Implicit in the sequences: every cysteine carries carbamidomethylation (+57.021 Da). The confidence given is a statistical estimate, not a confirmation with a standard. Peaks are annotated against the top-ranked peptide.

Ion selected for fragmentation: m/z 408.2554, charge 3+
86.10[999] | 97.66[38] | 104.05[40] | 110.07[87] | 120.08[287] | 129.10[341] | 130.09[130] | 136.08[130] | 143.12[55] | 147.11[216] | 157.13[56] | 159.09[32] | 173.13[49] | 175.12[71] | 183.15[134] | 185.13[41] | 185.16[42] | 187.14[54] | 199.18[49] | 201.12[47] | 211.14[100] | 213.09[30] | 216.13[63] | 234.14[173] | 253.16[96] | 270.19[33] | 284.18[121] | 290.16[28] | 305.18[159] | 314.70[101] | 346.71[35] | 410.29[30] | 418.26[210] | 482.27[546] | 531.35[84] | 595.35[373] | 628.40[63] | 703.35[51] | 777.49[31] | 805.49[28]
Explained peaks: 147.11 (y_1 +K) | 234.14 (y_2 +S) | 305.18 (y_3 +A) | 418.26 (y_4 +I) | 531.35 (y_5 +I) | 628.40 (y_6 +P) | 314.70 (y_6++) | 270.19 (b_2 +LR) | 482.27 (b_4 +PD) | 595.35 (b_5 +L) | 346.71 (b_6++ +P) | 805.49 (b_7 +I) | 129.10 (y_1-H2O) | 130.09 (y_1-NH3) | 216.13 (y_2-H2O) | 201.12 (y_4-NH3++) | 253.16 (b_2-NH3) | 175.12 (b_3-H2O++) | 777.49 (a_7) | 157.13 (int. IA-CO) | 183.15 (int. LP-CO) | 185.13 (int. IA) | 211.14 (int. LP) | 213.09 (int. PD) | 86.10 (imm. L/I)
Candidate: LRPDLPIIASK
Assignment confidence: 99%
Formula: C56H99N15O15 | Calculated mass: 1221.7445 Da | Share of listed intensity explained: 79% | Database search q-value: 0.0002 | Measured neutral mass: 1221.744 Da

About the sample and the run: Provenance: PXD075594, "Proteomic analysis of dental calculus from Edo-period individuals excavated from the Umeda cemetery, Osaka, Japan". Calculus (<10 mg) decalcified with EDTA (Tryps-IN protocol); EDTA supernatant and washed pellet fractions digested with trypsin and Lys-C, C18 StageTip cleanup; LC-MS/MS on Orbitrap Q Exactive Plus. The protease here was trypsin. How were the spectra acquired? On Q Exactive Plus, using HCD.